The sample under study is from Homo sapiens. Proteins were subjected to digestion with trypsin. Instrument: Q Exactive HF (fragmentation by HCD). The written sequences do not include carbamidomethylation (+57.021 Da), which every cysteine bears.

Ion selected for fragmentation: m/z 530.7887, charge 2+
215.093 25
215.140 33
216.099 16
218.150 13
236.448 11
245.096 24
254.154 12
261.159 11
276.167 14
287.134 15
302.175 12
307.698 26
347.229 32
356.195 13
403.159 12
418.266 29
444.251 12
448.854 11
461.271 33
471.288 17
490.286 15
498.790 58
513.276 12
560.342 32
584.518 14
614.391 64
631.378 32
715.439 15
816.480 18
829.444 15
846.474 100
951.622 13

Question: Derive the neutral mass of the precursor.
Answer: In daltons, 1059.563, from (m/z − 1.00728) × 2.

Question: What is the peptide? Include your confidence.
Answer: M[+15.9949]PTTPVK[+72.0211]AK, probability 0.90

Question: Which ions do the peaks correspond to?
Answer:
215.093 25 unknown
215.140 33 unknown
216.099 16 unknown
218.150 13 y(2)
236.448 11 unknown
245.096 24 b(2)
254.154 12 unknown
261.159 11 unknown
276.167 14 unknown
287.134 15 unknown
302.175 12 unknown
307.698 26 y(5)++
347.229 32 unknown
356.195 13 unknown
403.159 12 unknown
418.266 29 y(3)
444.251 12 unknown
448.854 11 unknown
461.271 33 unknown
471.288 17 unknown
490.286 15 unknown
498.790 58 precursor-CH4SO++
513.276 12 unknown
560.342 32 unknown
584.518 14 unknown
614.391 64 y(5)
631.378 32 unknown
715.439 15 y(6)
816.480 18 y(7)
829.444 15 unknown
846.474 100 unknown
951.622 13 unknown